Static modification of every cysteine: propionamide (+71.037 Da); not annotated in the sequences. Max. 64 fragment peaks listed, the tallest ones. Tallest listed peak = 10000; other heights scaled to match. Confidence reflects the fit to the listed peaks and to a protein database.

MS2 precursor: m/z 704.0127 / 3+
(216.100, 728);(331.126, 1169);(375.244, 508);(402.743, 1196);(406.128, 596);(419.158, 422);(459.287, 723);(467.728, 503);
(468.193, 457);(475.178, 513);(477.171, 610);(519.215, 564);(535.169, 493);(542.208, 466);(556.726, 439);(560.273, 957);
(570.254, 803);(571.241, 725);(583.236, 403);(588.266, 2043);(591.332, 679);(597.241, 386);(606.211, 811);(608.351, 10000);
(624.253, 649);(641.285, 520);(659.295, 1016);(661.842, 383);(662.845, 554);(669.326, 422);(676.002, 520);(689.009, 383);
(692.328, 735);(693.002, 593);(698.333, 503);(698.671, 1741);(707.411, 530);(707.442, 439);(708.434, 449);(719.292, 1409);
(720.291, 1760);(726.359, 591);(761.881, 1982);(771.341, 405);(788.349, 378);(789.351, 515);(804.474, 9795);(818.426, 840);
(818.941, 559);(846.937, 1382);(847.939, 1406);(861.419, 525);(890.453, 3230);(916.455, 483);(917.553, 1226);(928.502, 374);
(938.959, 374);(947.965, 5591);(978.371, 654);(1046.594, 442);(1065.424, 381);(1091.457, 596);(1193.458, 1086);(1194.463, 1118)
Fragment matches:
608.351: y5
707.411: y6 +V
804.474: y7 +P
402.743: y7++
917.553: y8 +L
459.287: y8++
1046.594: y9 +E
661.842: y11++ +M(+15.99)E
726.359: y12++ +E
761.881: y13++ +A
818.426: y14++ +I
846.937: y15++ +G
890.453: y16++ +S
947.965: y17++ +D
216.100: b2 +SQ
331.126: b3 +D
475.178: b5 +SG
588.266: b6 +I
659.295: b7 +A
788.349: b8 +E
1193.458: b11 +M(+15.99)EE
591.332: y5-NH3
938.959: y17-H2O++
570.254: b6-H2O
571.241: b6-NH3
641.285: b7-H2O
698.333: precursor-NH3+++
406.128: internal-EM(+15.99)E
519.215: internal-M(+15.99)EEL
535.169: internal-EM(+15.99)EE
1194.463: b11 iso1
Matches: {"SQDSGIAEM(+15.99)EELPVPHNIK": "99%"}
PTMs: oxidation on M9; Elemental formula: C89H144N24O33S; Precursor mass error: +5.4 ppm; Matched intensity: 70%; Protein: Phytanoyl-CoA hydroxylase-interacting protein-like (PHYHIPL, Q96FC7); Protein positions: 39-57; Taxon: Homo sapiens; Stretches of unproven order: S1-Q2, M9-E10, P15-K19

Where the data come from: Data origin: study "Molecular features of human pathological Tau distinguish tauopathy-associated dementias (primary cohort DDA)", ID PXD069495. Source species: Homo sapiens. Experimental condition: material: cerebral cortex; clinical group: Alzheimer disease; extract: sarkosyl-insoluble fraction. The protease used was trypsin. Spectra from timsTOF Pro.